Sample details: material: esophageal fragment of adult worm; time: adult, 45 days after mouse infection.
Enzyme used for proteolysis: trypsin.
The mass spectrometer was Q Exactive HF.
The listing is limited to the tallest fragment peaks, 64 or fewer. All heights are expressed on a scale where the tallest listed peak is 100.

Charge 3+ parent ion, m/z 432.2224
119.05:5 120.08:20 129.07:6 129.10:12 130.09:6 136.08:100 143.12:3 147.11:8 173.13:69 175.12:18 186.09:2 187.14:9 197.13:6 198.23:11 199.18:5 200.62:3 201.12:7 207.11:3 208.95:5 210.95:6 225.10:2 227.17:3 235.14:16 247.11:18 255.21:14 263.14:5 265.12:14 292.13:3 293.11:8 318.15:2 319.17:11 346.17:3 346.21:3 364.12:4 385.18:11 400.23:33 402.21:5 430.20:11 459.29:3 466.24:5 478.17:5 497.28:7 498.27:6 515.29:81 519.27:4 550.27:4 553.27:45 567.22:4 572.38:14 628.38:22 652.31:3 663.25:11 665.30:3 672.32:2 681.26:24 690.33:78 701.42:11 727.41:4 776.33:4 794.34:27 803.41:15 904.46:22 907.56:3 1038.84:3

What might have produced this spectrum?
GAYVTIHSSGFR (prob. 99%)

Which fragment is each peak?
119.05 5 unassigned
120.08 20 imm F
129.07 6 b2
129.10 12 unassigned
130.09 6 unassigned
136.08 100 imm Y
143.12 3 unassigned
147.11 8 unassigned
173.13 69 unassigned
175.12 18 y1
186.09 2 unassigned
187.14 9 unassigned
197.13 6 unassigned
198.23 11 unassigned
199.18 5 unassigned
200.62 3 unassigned
201.12 7 unassigned
207.11 3 unassigned
208.95 5 unassigned
210.95 6 unassigned
225.10 2 unassigned
227.17 3 unassigned
235.14 16 unassigned
247.11 18 unassigned
255.21 14 unassigned
263.14 5 unassigned
265.12 14 unassigned
292.13 3 b3
293.11 8 unassigned
318.15 2 unassigned
319.17 11 unassigned
346.17 3 unassigned
346.21 3 unassigned
364.12 4 unassigned
385.18 11 unassigned
400.23 33 unassigned
402.21 5 y7++
430.20 11 unassigned
459.29 3 unassigned
466.24 5 y4
478.17 5 unassigned
497.28 7 unassigned
498.27 6 unassigned
515.29 81 unassigned
519.27 4 unassigned
550.27 4 unassigned
553.27 45 y5
567.22 4 unassigned
572.38 14 unassigned
628.38 22 unassigned
652.31 3 unassigned
663.25 11 unassigned
665.30 3 unassigned
672.32 2 y6-H2O
681.26 24 unassigned
690.33 78 y6
701.42 11 unassigned
727.41 4 unassigned
776.33 4 unassigned
794.34 27 unassigned
803.41 15 y7
904.46 22 y8
907.56 3 unassigned
1038.84 3 unassigned
Probable second peptide in the scan: YELLAQK, charge 2, m/z 432.74; its peaks: y1 at 147.11, b2 at 293.11, y3 at 346.21, y4 at 459.29, y5 at 572.38, y6 at 701.42